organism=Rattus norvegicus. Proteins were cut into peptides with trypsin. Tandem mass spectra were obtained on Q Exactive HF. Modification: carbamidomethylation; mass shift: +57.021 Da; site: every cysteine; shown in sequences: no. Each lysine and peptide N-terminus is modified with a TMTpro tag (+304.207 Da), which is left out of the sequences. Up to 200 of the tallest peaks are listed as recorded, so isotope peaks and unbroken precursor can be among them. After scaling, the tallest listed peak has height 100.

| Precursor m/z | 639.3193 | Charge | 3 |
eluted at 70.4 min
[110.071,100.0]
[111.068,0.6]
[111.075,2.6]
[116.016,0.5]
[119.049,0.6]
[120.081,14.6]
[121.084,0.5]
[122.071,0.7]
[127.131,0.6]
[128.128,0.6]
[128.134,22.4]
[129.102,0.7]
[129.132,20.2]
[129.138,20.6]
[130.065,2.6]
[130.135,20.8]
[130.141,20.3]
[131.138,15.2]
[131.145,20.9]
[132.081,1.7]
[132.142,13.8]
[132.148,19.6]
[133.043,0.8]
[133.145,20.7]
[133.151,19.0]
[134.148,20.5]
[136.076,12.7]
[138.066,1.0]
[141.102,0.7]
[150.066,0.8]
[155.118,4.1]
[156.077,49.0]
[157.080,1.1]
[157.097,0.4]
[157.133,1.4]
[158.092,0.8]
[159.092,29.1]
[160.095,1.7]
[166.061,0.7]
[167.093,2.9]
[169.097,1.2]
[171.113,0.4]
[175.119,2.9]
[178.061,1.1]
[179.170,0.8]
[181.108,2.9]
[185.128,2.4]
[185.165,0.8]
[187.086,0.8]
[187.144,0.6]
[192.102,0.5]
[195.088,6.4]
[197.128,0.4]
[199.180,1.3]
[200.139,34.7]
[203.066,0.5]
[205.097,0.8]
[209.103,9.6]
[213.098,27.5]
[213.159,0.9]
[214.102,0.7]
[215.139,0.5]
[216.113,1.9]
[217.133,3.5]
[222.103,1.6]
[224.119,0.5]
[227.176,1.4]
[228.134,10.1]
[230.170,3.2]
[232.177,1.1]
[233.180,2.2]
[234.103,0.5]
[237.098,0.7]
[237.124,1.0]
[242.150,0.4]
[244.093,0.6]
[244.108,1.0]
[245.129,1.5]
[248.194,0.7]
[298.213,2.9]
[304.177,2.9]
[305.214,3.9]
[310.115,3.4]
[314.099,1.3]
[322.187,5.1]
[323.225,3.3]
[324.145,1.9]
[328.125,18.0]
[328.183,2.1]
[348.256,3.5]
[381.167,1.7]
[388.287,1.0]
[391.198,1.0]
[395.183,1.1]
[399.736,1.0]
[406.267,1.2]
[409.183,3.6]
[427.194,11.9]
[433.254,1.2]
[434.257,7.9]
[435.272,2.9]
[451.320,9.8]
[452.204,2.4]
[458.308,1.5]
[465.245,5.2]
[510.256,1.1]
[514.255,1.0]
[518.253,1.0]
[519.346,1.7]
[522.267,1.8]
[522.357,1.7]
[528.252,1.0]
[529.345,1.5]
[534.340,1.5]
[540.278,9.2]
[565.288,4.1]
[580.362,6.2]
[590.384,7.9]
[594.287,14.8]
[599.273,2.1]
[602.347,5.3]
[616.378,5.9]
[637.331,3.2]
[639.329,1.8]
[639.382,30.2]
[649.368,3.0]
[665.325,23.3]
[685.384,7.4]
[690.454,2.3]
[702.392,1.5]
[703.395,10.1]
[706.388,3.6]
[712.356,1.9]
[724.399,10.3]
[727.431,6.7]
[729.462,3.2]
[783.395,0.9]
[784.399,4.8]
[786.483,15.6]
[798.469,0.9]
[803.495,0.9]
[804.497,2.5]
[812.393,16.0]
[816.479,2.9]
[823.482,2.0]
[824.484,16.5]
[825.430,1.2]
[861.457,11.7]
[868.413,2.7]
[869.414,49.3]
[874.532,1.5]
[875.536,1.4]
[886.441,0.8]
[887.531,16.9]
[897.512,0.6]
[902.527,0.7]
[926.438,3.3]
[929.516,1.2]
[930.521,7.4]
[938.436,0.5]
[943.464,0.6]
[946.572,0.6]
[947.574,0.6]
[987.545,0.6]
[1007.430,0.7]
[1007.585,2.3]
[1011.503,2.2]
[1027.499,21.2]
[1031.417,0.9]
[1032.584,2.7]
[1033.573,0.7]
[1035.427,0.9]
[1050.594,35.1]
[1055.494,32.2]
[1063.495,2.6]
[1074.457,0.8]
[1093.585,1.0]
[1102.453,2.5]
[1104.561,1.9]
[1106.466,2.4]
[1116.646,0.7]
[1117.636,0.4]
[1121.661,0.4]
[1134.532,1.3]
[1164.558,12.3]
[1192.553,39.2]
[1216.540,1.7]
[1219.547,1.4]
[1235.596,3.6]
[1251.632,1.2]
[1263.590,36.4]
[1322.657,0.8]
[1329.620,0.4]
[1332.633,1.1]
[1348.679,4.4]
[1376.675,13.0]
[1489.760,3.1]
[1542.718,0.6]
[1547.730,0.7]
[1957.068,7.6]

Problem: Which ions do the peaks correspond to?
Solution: 156.077 (y1) | 213.098 (y2) | 328.125 (y3) | 427.194 (y4) | 540.278 (y5) | 724.399 (y7) | 861.457 (y8) | 1104.561 (y10) | 1251.632 (y11) | 1322.657 (y12) | 465.245 (b1) | 594.287 (b2) | 665.325 (b3) | 812.393 (b4) | 869.414 (b5) | 1055.494 (b6) | 1192.553 (b7) | 1263.590 (b8) | 1376.675 (b9) | 1489.760 (b10) | 138.066 (y1-H2O) | 195.088 (y2-H2O) | 310.115 (y3-H2O) | 409.183 (y4-H2O) | 205.097 (y4-H2O^2) | 522.267 (y5-H2O) | 706.388 (y7-H2O) | 637.331 (a3) | 784.399 (a4) | 1027.499 (a6) | 1164.558 (a7) | 1235.596 (a8) | 1348.679 (a9) | 157.133 (int AI-CO) | 181.108 (int HA-CO) | 185.128 (int AI) | 185.165 (int IV-CO) | 199.180 (int II-CO) | 209.103 (int HA) | 213.159 (int IV) | 216.113 (int GW-CO) | 227.176 (int II) | 244.108 (int GW) | 298.213 (int AII) | 322.187 (int HAI) | 324.145 (int WH) | 381.167 (int GWH) | 395.183 (int WHA) | 435.272 (int HAII) | 452.204 (int GWHA) | 110.071 (immonium H) | 120.081 (immonium F) | 133.043 (immonium C(cam)) | 159.092 (immonium W) | 305.214 (cleaved tag) | 127.131 (reporter ion) | 128.128 (reporter ion) | 128.134 (reporter ion) | 129.132 (reporter ion) | 129.138 (reporter ion) | 130.135 (reporter ion) | 130.141 (reporter ion) | 131.138 (reporter ion) | 131.145 (reporter ion) | 132.142 (reporter ion) | 132.148 (reporter ion) | 133.145 (reporter ion) | 133.151 (reporter ion) | 134.148 (reporter ion) | 111.075 (immonium H iso1) | 121.084 (immonium F iso1) | 157.080 (y1 iso1) | 160.095 (immonium W iso1) | 214.102 (y2 iso1)

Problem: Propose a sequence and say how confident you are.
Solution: CEAFGWHAIIVDGH
Reliability: 99%

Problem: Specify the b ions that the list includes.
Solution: b1, b2, b3, b4, b5, b6, b7, b8, b9 and b10.